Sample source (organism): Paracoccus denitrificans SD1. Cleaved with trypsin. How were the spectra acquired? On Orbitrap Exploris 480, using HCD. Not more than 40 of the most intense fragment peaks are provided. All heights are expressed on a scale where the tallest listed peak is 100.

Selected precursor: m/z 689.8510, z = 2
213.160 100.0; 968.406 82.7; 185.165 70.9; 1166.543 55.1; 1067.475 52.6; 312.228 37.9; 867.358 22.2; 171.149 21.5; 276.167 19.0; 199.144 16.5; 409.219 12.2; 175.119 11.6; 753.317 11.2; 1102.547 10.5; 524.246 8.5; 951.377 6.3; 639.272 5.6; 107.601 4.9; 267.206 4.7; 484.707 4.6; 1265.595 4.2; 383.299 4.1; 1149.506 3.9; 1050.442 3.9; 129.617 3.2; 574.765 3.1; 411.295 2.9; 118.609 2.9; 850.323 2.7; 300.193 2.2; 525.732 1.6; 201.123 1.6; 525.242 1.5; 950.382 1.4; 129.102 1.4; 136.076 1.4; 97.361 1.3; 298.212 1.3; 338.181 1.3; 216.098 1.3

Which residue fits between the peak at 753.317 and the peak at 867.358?
The residue mass of asparagine (N) is 114.043, which matches the gap of 114.041.

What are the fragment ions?
  175.12 y_1 +R
  338.18 y_2 +Y
  409.22 y_3 +A
  524.25 y_4 +D
  639.27 y_5 +D
  753.32 y_6 +N
  867.36 y_7 +N
  968.41 y_8 +T
  484.71 y_8++
  1067.48 y_9 +V
  1166.54 y_10 +V
  213.16 b_2 +IV
  312.23 b_3 +V
  411.30 b_4 +V
  951.38 y_8-NH3
  1050.44 y_9-NH3
  525.73 y_9-NH3++
  1149.51 y_10-NH3
  574.77 y_10-H2O++
  185.17 a_2
  383.30 a_4
  171.15 internal-VV-CO
  199.14 internal-VV
  201.12 internal-VT
  216.10 internal-TN
  298.21 internal-VVV
  300.19 internal-VVT
  136.08 Y immonium

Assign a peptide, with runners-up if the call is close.
IVVVTNNDDAYR - 99%